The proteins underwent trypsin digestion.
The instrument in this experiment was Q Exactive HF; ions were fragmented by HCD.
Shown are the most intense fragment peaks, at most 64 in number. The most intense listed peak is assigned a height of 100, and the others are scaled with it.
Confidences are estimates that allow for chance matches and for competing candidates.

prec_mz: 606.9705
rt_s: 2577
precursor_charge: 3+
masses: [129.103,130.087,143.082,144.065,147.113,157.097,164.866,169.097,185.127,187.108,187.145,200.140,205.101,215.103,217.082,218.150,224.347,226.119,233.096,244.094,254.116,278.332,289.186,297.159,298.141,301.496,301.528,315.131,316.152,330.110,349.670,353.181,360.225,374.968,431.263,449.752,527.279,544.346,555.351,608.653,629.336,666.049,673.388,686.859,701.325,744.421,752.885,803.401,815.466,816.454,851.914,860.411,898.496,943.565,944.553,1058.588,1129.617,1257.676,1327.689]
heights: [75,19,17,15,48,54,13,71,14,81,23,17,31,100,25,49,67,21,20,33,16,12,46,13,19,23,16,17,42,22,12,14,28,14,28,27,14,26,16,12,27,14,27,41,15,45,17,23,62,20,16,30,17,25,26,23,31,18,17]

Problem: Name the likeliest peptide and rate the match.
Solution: VDTMDGAADKAAELAAAAK, 99%

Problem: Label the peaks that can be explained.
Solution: y1 = 147.113 | y2 = 218.150 | y3 = 289.186 | y4 = 360.225 | y5 = 431.263 | y6 = 544.346 | y7 = 673.388 | y8 = 744.421 | y9 = 815.466 | y10 = 943.565 | y11 = 1058.588 | y12 = 1129.617 | y14 = 1257.676 | y14 2+ = 629.336 | y15 2+ = 686.859 | y18 2+ = 860.411 | b2 = 215.103 | b3 = 316.152 | y1-H2O = 129.103 | y1-NH3 = 130.087 | y2-H2O = 200.140 | y18-NH3 2+ = 851.914 | b3-H2O = 298.141 | a2 = 187.108 | AA internal = 143.082 | LA internal = 185.127 | TM-CO internal = 205.101 | DT internal = 217.082 | TM internal = 233.096 | DGA internal = 244.094 | DGAA internal = 315.131